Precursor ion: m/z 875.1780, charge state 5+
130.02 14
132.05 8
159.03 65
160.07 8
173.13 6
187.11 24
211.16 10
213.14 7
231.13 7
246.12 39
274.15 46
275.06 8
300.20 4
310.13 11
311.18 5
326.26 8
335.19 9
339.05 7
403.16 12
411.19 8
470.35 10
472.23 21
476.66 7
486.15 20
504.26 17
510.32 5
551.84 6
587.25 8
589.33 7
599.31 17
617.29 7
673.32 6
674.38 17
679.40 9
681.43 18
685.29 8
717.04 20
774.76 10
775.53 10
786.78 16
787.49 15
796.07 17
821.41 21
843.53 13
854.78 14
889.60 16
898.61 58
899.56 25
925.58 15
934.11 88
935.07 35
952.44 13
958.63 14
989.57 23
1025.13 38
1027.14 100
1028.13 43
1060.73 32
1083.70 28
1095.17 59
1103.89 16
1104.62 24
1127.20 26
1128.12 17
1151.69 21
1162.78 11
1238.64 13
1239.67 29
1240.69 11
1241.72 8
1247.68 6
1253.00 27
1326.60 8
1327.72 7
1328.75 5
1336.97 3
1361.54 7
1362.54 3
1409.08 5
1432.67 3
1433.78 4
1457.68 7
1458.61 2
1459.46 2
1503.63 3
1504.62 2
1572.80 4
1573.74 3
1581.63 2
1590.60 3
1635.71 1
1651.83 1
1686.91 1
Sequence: SWETLPFGHTHFDYSGDAASIWASGGHMDQMMFSDHSTK (very high, 99%)
Mass error: +0.4 ppm
Protein: Rap guanine nucleotide exchange factor 2 (Rapgef2, Q8CHG7)
Measured neutral mass: 4370.854 Da
Marked peaks:
y18(2+) or y28(3+): 1027.14
y17(2+): 934.11
imm. W: 159.03
b20-H2O(2+): 1095.17
y16(2+): 898.61
b2: 274.15
a2: 246.12
b18(2+): 1025.13
b19(2+): 1060.73
y19(2+) or y9: 1083.70
y20(2+): 1127.20
b17(2+): 989.57
b21-H2O(2+): 1151.69
y7: 821.41
y4: 472.23
b4-H2O: 486.15
y6: 674.38
b4: 504.26
b5-H2O: 599.31
b20(2+): 1103.89
y1-NH3: 130.02
y15(2+): 854.78
y8: 952.44
b7-H2O: 843.53
b3: 403.16
y21(2+): 1162.78
y3: 335.19
y5: 587.25
y7(2+): 411.19
y11: 1326.60
b5: 617.29
a5: 589.33
y2-NH3: 231.13
y12: 1457.68
y8(2+): 476.66
y26(2+): 1409.08
y12 13C: 1458.61
y14: 1651.83

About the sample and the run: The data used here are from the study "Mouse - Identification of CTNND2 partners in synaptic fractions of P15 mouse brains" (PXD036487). The sample originates from Mus musculus. Sample conditions: strain: Swiss; material: brain synaptic membrane fraction; time: postnatal day 15. The protease used was trypsin. Mass spectrometer Orbitrap Fusion, fragmentation HCD. Fragment m/z values are accurate only to about 0.5.